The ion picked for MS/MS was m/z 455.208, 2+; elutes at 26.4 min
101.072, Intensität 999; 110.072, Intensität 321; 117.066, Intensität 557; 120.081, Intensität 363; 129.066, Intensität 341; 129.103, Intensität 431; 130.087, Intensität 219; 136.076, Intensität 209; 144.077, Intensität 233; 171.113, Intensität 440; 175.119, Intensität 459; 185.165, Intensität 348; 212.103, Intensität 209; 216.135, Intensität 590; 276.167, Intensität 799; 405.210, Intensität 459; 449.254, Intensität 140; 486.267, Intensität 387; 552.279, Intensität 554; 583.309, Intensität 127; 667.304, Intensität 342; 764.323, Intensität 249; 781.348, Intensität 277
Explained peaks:
m/z 175.119: y_1+
m/z 276.167: y_2+
m/z 552.279: y_4+
m/z 667.304: y_5+
m/z 781.348: y_6+
m/z 764.323: y_6-NH3+
m/z 101.072: a_1+
m/z 120.081: Imm-F
Sequences that fit:
1) QNDEFTR 0.95
Formula: C37H56N12O15
Calculated monoisotopic mass: 908.3988 Da
From protein: Ryanodine receptor 3 (RYR3, A0A5F5Q173)
Location: 3726-3732
Organism: Equus caballus

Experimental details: Sample origin: Equus caballus. The sample: material: synovial fluid; extract: ProteoMiner depleted. Enzyme used for proteolysis: trypsin. The peptides were measured on Q Exactive.